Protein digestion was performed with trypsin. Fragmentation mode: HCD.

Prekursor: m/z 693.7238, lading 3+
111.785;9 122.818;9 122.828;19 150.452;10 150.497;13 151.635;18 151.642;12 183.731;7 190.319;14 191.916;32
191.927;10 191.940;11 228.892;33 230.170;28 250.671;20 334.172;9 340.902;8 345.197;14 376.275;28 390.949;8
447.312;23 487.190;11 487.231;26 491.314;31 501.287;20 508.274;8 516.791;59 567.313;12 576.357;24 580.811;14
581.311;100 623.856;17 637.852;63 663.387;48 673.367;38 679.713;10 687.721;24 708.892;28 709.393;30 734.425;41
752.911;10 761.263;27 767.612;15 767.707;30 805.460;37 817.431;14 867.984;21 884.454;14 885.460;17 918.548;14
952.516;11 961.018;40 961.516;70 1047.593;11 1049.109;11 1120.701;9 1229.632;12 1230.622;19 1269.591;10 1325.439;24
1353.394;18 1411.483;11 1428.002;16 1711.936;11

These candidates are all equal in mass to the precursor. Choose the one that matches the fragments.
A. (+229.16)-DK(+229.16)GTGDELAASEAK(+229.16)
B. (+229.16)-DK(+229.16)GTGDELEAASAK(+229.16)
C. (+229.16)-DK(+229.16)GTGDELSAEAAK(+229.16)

Answer: A ((+229.16)-DK(+229.16)GTGDELAASEAK(+229.16)).

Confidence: confident
Assignments: 230.170 (cleaved tag), 345.197 (b1), 376.275 (y1), 447.312 (y2), 508.274 (b6-NH3^2+), 516.791 (b6^2+), 576.357 (y3), 581.311 (b7^2+), 637.852 (b8^2+), 663.387 (y4), 673.367 (b9^2+), 687.721 (precursor-H2O^3+), 708.892 (b10^2+), 709.393 (b10^2+ iso1), 734.425 (y5), 805.460 (y6), 867.984 (y13^2+), 918.548 (y7), 1047.593 (y8)